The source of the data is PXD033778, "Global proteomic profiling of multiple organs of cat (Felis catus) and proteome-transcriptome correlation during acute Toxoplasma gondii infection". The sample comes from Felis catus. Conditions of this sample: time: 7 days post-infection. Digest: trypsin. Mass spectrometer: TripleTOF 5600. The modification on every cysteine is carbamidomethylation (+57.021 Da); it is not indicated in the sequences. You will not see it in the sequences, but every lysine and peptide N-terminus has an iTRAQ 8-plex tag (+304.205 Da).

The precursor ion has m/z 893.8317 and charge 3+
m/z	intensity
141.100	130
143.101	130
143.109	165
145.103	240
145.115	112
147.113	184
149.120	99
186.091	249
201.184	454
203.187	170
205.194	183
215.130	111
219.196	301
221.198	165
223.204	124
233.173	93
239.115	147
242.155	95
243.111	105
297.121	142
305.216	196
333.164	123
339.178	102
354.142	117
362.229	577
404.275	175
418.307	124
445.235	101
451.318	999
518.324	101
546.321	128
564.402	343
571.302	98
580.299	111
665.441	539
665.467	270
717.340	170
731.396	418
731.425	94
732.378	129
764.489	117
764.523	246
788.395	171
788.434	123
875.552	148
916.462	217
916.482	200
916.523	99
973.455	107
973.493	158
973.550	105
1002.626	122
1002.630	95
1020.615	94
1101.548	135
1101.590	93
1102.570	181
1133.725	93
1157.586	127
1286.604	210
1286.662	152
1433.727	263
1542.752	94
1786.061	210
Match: GPSGQGQGQGQFLIQQVTLK
Certainty: confident
Next best: n/a
Mods: only the fixed ones
Elemental formula: C104[13C]14H195N33[15N]2O35
Calculated mass: 2678.4965 Da
Precursor error: -8.7 ppm
Explained intensity: 41%
Bond coverage: 15 of 19
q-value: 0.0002
Protein's organism: Felis catus
Precursor neutral mass: 2678.473 Da
Order not shown by the fragments: P2-S3, G4-Q5, G10-Q11
Fragment assignments:
141.100	130	none
143.101	130	none
143.109	165	none
145.103	240	none
145.115	112	none
147.113	184	none
149.120	99	none
186.091	249	none
201.184	454	none
203.187	170	none
205.194	183	none
215.130	111	none
219.196	301	none
221.198	165	none
223.204	124	none
233.173	93	none
239.115	147	none
242.155	95	none
243.111	105	none
297.121	142	none
305.216	196	none
333.164	123	none
339.178	102	none
354.142	117	none
362.229	577	b1
404.275	175	none
418.307	124	none
445.235	101	none
451.318	999	y1
518.324	101	a3
546.321	128	b3
564.402	343	y2
571.302	98	none
580.299	111	none
665.441	539	y3
665.467	270	none
717.340	170	none
731.396	418	b5
731.425	94	none
732.378	129	none
764.489	117	none
764.523	246	y4
788.395	171	none
788.434	123	b6
875.552	148	y5-NH3
916.462	217	none
916.482	200	b7
916.523	99	none
973.455	107	none
973.493	158	b8
973.550	105	none
1002.626	122	y6-H2O
1002.630	95	none
1020.615	94	y6
1101.548	135	b9
1101.590	93	none
1102.570	181	none
1133.725	93	y7
1157.586	127	none
1286.604	210	none
1286.662	152	b11
1433.727	263	b12
1542.752	94	none
1786.061	210	none